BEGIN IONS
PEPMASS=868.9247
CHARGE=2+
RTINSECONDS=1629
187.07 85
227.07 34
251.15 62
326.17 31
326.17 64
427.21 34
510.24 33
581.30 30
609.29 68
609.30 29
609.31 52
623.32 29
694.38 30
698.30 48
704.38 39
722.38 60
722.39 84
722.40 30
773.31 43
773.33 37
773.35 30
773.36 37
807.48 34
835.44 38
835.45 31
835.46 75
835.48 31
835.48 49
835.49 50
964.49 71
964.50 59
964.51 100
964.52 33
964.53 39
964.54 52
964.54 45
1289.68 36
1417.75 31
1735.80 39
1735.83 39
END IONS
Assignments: 773.33 = y(8), 609.30 = b(6), 722.38 = b(7) +L, 835.46 = b(8) +I, 964.51 = b(9) +E, 1289.68 = b(12) +PLD, 187.07 = y(2)-H2O, 704.38 = b(7)-H2O, 581.30 = a(6), 326.17 = int(PLD)
Ranking: {"VGSDLHLIEPLDEGGEG": "probable, 90%"}
Elemental formula: C74H117N19O29; Intensity explained: 28%; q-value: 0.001; Protein: Disintegrin and metalloproteinase domain-containing protein 8 (ADAM8, P78325); Protein's organism: Homo sapiens; Order not shown by the fragments: V1-H6, P10-D12, E13-G17

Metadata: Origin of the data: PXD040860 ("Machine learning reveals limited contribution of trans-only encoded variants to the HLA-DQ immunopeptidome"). Taxonomy: Homo sapiens. The sample: run type: fraction series; strain: IHW09031; material: HLA-homozygous B lymphoblastoid cells; medium: RPMI with 15% fetal bovine serum and sodium pyruvate; extract: HLA-DQ-bound peptides (SPVL3 antibody affinity eluate); fraction: RP-HPLC fraction 22. No protease was added before measurement. Source instrument: TripleTOF 5600.